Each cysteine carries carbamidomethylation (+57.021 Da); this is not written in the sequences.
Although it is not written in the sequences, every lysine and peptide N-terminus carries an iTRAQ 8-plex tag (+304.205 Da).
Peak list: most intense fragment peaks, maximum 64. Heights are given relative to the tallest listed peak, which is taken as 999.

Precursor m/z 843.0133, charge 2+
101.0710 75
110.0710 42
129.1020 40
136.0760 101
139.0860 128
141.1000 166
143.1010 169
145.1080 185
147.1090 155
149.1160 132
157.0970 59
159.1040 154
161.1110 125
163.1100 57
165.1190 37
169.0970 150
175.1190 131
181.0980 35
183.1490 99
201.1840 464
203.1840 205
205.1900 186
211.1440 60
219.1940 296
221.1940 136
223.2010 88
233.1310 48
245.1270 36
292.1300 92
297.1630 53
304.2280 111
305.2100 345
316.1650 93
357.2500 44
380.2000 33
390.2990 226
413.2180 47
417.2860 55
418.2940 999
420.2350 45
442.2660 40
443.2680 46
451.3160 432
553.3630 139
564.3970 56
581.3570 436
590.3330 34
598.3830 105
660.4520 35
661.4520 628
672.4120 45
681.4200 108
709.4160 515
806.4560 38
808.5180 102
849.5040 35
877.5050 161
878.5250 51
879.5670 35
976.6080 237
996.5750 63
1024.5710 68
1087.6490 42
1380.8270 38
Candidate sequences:
1. IYQPAFPLK [high, 99%]
Modifications: only the fixed ones
Molecular formula: C68[13C]14H129N17[15N]2O18
Calculated monoisotopic mass: 1684.0173 Da
Matched intensity: 60%
Bonds covered: 7 of 8
Protein match: MGS-like domain-containing protein (PHATRDRAFT_23429, B7GBN9)
Protein positions: 224-232
Organism: Phaeodactylum tricornutum
Residues the ladder does not order: P4-A5
Annotated peaks: 418.2940 b1, 661.4520 y3, 709.4160 b3, 581.3570 b2, 451.3160 y1, 305.2100 intact tag, 976.6080 y6, 390.2990 a1, 141.1000 internal PA-CO, 877.5050 b5, 169.0970 internal PA, 553.3630 a2, 681.4200 a3, 808.5180 y4, 136.0760 Imm-Y, 183.1490 internal PL-CO, 316.1650 internal PAF, 292.1300 internal YQ, 101.0710 Imm-Q, 1024.5710 b6, 996.5750 a6, 211.1440 internal PL, 564.3970 y2, 413.2180 internal PAFP, 1087.6490 y7-NH3, 245.1270 internal FP, 849.5040 a5

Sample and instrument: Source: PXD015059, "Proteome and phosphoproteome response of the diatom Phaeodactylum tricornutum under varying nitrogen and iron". Organism of origin: Phaeodactylum tricornutum. The sample: material: cells. Digestion of the proteins employed trypsin. Spectra from LTQ Orbitrap Velos.